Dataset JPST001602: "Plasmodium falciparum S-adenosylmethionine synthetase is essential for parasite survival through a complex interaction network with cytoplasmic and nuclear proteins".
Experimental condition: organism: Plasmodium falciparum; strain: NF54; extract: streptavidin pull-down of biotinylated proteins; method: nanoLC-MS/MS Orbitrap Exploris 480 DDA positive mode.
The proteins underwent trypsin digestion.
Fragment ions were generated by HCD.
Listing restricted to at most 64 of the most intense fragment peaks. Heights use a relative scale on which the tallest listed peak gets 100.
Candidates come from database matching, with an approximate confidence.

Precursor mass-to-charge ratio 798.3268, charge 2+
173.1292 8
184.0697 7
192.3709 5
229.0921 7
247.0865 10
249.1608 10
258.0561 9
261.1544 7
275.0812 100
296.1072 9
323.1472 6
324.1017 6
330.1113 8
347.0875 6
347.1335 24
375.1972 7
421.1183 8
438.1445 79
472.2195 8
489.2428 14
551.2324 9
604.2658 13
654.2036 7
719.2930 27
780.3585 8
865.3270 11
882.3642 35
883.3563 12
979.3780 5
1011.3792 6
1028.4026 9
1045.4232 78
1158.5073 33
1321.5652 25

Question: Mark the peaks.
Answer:
| m/z | ion |
|---|---|
| 261.1544 | y(2) +NK |
| 375.1972 | y(3) +N |
| 489.2428 | y(4) +N |
| 604.2658 | y(5) +D |
| 719.2930 | y(6) +D |
| 882.3642 | y(7) +Y |
| 1045.4232 | y(8) +Y |
| 1158.5073 | y(9) +I |
| 1321.5652 | y(10) +Y |
| 275.0812 | b(2) +NC(+57.02) |
| 438.1445 | b(3) +Y |
| 551.2324 | b(4) +I |
| 472.2195 | y(4)-NH3 |
| 865.3270 | y(7)-NH3 |
| 1028.4026 | y(8)-NH3 |
| 258.0561 | b(2)-NH3 |
| 421.1183 | b(3)-NH3 |
| 247.0865 | a(2) |
| 229.0921 | internal NN |
| 296.1072 | internal C(+57.02)Y-CO |
| 324.1017 | internal C(+57.02)Y |

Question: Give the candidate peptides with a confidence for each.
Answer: NC(+57.02)YIYYDDNNNK 0.99

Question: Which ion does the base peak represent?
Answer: Ion: b(2). m/z: 275.0812. Corresponds to the first 2 residues (NC), charge 1+.

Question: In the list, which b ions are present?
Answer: b2, b3 and b4.